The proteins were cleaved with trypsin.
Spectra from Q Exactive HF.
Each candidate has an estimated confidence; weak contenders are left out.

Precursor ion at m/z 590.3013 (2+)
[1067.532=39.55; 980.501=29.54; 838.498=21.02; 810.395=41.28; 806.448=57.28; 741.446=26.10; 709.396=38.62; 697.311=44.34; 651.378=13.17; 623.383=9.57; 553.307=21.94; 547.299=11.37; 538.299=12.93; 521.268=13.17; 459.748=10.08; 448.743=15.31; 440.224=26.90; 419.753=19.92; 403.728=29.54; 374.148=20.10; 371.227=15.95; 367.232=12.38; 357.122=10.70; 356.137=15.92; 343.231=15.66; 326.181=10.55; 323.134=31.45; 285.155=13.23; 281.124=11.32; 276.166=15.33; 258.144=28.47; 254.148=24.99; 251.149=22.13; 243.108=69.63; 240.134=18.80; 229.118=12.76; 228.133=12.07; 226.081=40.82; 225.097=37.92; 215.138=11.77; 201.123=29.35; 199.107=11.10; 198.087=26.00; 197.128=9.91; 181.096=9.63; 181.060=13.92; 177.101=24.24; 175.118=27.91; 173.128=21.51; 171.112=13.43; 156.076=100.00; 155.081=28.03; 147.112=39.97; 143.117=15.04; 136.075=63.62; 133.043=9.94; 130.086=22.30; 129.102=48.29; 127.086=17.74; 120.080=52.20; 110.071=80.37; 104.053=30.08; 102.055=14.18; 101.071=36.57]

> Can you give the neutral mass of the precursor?
With 1.00728 as the proton mass, (m/z − 1.00728) × 2 = 1178.588 Da.

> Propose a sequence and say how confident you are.
1) QNMPGVINGIH (confident, 99%)

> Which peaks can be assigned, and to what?
ion	m/z
y1	156.076
y3	326.181
y4	440.224
y5	553.307
y7	709.396
y8	806.448
y8²⁺	403.728
b2	243.108
b3	374.148
y2-H2O	251.149
b2-H2O	225.097
b2-NH3	226.081
b3-H2O	356.137
b3-NH3	357.122
a1	101.071
internal-PGV	254.148
internal-ING	285.155
internal-PGVI	367.232
internal-PGVING	538.299
Imm-M	104.053
Imm-H	110.071

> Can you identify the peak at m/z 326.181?
The signal at m/z 326.181 is annotated y3: the last 3 residues (GIH), charge 1+.

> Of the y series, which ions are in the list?
y1, y3, y4, y5, y7 and y8.

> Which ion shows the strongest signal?
m/z 156.076 represents y1, namely the last residue (H), charge 1+.

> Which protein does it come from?
Transgelin (LOC116290234, A0A6P8HBT5, Actinia tenebrosa), residues 115 to 125.